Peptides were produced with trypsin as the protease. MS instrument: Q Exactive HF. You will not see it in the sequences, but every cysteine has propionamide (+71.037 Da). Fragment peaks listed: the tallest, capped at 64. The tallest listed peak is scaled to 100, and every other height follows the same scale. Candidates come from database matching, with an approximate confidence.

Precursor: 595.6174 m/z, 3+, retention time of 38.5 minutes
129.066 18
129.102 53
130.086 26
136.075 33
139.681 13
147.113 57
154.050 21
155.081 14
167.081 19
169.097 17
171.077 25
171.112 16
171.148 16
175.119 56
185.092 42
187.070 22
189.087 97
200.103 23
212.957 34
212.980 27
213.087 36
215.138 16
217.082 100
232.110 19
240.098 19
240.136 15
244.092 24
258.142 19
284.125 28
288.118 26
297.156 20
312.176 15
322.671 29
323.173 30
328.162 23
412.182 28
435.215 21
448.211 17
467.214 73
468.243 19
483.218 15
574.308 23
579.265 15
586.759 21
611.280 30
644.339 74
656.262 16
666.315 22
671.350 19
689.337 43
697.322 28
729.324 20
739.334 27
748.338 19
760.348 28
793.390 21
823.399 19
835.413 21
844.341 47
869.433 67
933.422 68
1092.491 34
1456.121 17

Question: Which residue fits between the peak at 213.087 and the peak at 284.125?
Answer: Taking the difference yields 71.038, in agreement with alanine (A), residue mass 71.037.

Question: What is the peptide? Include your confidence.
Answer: DPAQAQQLPM(+15.99)DYVHR
Probability correct: 99%

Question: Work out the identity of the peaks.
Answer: 467.21 y7++, 933.42 y7, 175.12 y1, 689.34 y5, 185.09 a2, 213.09 b2, 136.08 imm Y, 611.28 b6, 284.13 b3, 412.18 b4, 739.33 b7, 574.31 y4, 328.16 internal QAQ, 835.41 y14++, 435.22 y7-CH4SO++, 297.16 internal PAQ, 312.18 y2, 483.22 b5, 579.27 y9-NH3++